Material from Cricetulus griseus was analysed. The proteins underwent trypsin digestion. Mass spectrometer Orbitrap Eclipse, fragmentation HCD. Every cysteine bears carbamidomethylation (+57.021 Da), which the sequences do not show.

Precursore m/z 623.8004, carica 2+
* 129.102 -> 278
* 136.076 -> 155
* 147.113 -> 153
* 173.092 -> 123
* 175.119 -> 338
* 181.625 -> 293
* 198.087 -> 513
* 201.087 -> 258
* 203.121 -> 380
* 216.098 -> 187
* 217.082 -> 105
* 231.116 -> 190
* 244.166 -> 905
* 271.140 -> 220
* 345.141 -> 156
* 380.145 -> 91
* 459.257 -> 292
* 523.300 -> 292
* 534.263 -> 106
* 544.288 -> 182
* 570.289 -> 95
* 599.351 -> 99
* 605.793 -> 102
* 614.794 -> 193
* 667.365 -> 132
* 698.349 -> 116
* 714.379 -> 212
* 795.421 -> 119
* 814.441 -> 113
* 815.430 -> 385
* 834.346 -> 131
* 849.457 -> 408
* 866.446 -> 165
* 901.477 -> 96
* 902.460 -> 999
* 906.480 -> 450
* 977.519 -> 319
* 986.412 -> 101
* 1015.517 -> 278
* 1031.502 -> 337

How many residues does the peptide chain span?
Peptide length = 12 residues.

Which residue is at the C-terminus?
Lysine, i.e. K.

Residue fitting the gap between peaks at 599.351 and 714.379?
The interval measures 115.028 and matches aspartate (D), residue mass 115.027.

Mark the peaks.
- y1-H2O+, 129.102
- y1+, 147.113
- internal AE-CO, 173.092
- b3-H2O+, 198.087
- internal AE, 201.087
- b3+, 216.098
- internal ES, 217.082
- y2+, 244.166
- b4+, 345.141
- y5+, 599.351
- parent-H2O++, 614.794
- y6+, 714.379
- y7+, 815.430
- y8+, 902.460
- b10-NH3+, 986.412
- y9+, 1031.502

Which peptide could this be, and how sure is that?
GSAESTDQNLPK
Probability correct: 99%
Next best: none in contention
Likely interfering peptide: AAQAGPTQPGPPR (2+), giving y1+ 175.119, b3+ 271.140, y5+ 523.300, y8+ 849.457, y9+ 906.480, y10+ 977.519